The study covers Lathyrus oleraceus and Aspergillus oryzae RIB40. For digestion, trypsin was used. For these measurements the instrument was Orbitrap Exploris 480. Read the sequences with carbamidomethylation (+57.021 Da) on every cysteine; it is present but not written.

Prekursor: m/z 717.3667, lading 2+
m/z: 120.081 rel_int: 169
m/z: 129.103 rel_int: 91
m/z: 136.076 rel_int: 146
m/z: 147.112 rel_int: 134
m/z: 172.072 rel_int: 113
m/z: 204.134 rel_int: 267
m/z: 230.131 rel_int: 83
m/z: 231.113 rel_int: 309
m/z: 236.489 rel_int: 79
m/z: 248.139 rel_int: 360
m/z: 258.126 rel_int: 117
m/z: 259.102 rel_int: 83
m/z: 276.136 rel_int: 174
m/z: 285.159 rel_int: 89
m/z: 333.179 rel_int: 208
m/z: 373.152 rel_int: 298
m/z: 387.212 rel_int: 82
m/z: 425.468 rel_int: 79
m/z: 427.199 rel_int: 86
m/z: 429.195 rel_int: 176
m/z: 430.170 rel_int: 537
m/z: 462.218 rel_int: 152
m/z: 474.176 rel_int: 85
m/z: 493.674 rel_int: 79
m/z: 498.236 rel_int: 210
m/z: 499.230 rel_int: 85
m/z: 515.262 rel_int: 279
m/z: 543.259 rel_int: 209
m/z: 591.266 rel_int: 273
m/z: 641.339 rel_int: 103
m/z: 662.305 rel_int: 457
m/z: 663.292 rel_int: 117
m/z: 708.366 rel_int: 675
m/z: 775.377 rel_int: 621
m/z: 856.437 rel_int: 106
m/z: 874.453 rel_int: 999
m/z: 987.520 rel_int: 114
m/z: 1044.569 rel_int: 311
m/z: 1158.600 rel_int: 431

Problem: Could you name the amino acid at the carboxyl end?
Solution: Lysine, i.e. K.

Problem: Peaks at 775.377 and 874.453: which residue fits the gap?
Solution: Difference 99.076, in line with valine (V) (residue mass 99.068).

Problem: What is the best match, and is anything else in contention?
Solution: {"QFNGIVLAEEEGK": "firm, 99%"}

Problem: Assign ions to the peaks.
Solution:
mz,ion
120.08,imm. F
129.10,y1-H2O
147.11,y1
172.07,NG internal
204.13,y2
248.14,a2
258.13,b2-H2O
276.14,b2
333.18,y3
373.15,b3-NH3
429.20,b4-H2O
430.17,b4-NH3
462.22,y4
543.26,b5-NH3
591.27,y5
641.34,b6-H2O
662.31,y6
708.37,p-H2O++
775.38,y7
856.44,y8-H2O
874.45,y8
987.52,y9
1044.57,y10
1158.60,y11

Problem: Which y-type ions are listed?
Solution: y1, y2, y3, y4, y5, y6, y7, y8, y9, y10 and y11.

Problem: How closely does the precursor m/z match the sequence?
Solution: Calculated m/z: 717.3672; error: -0.7 ppm.